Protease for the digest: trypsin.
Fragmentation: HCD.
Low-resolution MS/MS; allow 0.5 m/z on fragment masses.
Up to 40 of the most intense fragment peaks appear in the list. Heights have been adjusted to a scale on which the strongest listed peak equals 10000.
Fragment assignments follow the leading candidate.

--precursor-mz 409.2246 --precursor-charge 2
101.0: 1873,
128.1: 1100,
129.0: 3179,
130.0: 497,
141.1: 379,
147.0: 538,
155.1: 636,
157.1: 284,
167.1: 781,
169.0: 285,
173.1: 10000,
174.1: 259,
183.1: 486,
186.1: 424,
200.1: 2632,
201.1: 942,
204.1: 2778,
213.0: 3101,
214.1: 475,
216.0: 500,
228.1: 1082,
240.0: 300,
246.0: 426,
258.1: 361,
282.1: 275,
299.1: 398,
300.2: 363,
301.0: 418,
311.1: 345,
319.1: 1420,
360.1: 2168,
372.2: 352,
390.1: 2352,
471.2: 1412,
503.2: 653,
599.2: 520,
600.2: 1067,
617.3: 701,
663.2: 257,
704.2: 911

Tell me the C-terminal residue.
Lysine, written K.

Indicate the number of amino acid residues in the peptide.
A total of 8 residues.

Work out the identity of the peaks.
| m/z | ion |
|---|---|
| 147.0 | y1 |
| 204.1 | y2 |
| 319.1 | y3 |
| 390.1 | y4 |
| 503.2 | y5 |
| 617.3 | y6 |
| 201.1 | b2 |
| 129.0 | y1-H2O |
| 186.1 | y2-H2O |
| 301.0 | y3-H2O |
| 372.2 | y4-H2O |
| 599.2 | y6-H2O |
| 600.2 | y6-NH3 |
| 183.1 | b2-H2O |
| 173.1 | a2 |

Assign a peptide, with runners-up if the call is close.
TVNIADGK, 99%

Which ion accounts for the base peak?
The annotation at m/z 173.1 is a2, which stands for the first 2 residues (TV), charge 1+, minus CO.

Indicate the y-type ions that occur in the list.
y1, y2, y3, y4, y5 and y6.